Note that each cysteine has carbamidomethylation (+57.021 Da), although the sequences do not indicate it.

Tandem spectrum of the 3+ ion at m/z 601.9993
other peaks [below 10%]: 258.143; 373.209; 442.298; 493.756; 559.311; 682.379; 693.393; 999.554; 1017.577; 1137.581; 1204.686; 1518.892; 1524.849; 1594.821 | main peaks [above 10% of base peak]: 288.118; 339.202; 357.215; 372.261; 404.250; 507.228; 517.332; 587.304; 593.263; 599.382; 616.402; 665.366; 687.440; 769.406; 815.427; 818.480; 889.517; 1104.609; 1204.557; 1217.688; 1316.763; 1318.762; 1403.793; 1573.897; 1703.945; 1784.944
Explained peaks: [(404.250, "y3"), (517.332, "y4"), (616.402, "y5"), (687.440, "y6"), (818.480, "y7"), (889.517, "y8"), (1017.577, "y9"), (1104.609, "y10"), (1217.688, "y11"), (1316.763, "y12"), (1403.793, "y13"), (1573.897, "y15"), (288.118, "b3"), (587.304, "b6"), (258.143, "y2-H2O"), (599.382, "y5-NH3"), (693.393, "y13-H2O²⁺"), (682.379, "b7-H2O"), (769.406, "b8-H2O"), (559.311, "a6"), (357.215, "internal GLSV")]
Sequence: TEGLSVLSQAMAVIKEK [0.99]
Molecular formula: C78H138N20O26S
Theoretical neutral mass: 1802.9812 Da
Mass error: -2.8 ppm
Matched intensity: 73%
Bond coverage: 13 of 16
From protein: Eukaryotic translation initiation factor 2 subunit 1 (EIF2S1, P05198)
Position in protein: 245-261
Observed mass: 1802.976 Da

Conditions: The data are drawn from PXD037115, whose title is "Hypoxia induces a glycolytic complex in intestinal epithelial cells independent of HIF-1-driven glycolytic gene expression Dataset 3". In terms of species, the sample is from Homo sapiens. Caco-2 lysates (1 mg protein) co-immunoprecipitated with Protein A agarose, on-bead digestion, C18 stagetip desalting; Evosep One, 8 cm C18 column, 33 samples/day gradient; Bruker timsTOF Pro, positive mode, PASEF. Sample conditions: strain: Caco-2; material: cells. The proteins underwent trypsin digestion. Multiply charged fragments may be listed at their singly charged m/z, since the data were charge-deconvoluted.